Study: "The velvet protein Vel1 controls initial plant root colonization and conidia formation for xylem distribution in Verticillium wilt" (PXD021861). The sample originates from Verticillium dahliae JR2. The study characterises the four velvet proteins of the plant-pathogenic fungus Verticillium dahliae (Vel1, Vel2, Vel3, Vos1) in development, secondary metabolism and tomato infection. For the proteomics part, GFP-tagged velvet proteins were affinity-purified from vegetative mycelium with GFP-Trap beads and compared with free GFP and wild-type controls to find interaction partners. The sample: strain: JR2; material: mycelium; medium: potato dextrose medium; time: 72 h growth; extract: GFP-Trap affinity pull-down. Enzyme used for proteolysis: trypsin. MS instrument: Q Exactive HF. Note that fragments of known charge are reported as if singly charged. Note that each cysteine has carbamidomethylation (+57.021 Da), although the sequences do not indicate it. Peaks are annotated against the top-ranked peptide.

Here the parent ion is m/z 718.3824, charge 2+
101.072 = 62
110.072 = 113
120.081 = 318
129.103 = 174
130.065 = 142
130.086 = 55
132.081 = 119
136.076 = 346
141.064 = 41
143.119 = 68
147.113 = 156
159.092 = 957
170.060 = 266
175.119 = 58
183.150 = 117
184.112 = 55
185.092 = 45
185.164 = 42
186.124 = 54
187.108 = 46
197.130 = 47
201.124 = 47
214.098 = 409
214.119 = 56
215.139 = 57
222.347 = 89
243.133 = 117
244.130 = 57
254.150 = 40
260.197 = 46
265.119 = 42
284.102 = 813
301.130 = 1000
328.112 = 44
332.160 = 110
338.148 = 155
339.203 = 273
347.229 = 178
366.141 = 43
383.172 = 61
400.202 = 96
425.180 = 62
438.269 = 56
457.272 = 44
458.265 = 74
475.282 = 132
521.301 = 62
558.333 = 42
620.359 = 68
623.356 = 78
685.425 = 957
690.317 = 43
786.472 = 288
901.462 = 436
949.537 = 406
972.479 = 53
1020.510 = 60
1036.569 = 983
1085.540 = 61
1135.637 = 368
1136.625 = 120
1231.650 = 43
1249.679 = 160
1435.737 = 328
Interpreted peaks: 301.130 is b2+; 1036.569 is y9+; 159.092 is Imm-W; 685.425 is y6+; 284.102 is b2-NH3+; 949.537 is y8+; 1135.637 is y10+; 136.076 is Imm-Y; 786.472 is y7+; 339.203 is internal PLQ; 347.229 is y3+; 129.103 is y1-H2O+; 1249.679 is y11+; 147.113 is y1+; 400.202 is b3+; 458.265 is y4-NH3+; 101.072 is Imm-Q; 383.172 is b3-NH3+; 214.119 is internal NV; 130.086 is y1-NH3+; 186.124 is internal NV-CO; 201.124 is internal SL; 260.197 is y2+; 187.108 is internal VS; 457.272 is y4-H2O+; 265.119 is internal YT
Leading candidate: WNVSYTPLQSLK
Assignment confidence: 99%
Monoisotopic mass: 1434.7507 Da | Cleavages seen: 9 of 11 | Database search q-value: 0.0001